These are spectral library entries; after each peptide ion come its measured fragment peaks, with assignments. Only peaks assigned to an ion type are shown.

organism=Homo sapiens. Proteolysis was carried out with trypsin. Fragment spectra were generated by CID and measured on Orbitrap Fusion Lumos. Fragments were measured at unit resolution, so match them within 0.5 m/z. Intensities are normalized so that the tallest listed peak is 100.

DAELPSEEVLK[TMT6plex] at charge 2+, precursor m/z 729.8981
316.09 : 17% b3
376.26 : 26% y1
377.17 : 3% y1 13C
401.14 : 3% a4
429.19 : 21% b4
489.37 : 20% y2
490.35 : 3% y2 13C
515.88 : 51% y7 2+
572.36 : 29% y8 2+
588.38 : 9% y3
636.88 : 6% y9 2+
717.41 : 10% y4
718.36 : 2% y4 13C
720.99 : 12% parent-H2O 2+
742.25 : 4% b7
871.37 : 6% b8
872.38 : 3% b8 13C
933.54 : 4% y6
970.38 : 14% b9
971.39 : 4% b9 13C
1012.61 : 2% y7-H2O
1030.56 : 100% y7
1031.54 : 22% y7 13C
1065.42 : 3% b10-H2O
1083.51 : 19% b10
1084.47 : 6% b10 13C
1143.64 : 5% y8
Probability correct: 0.99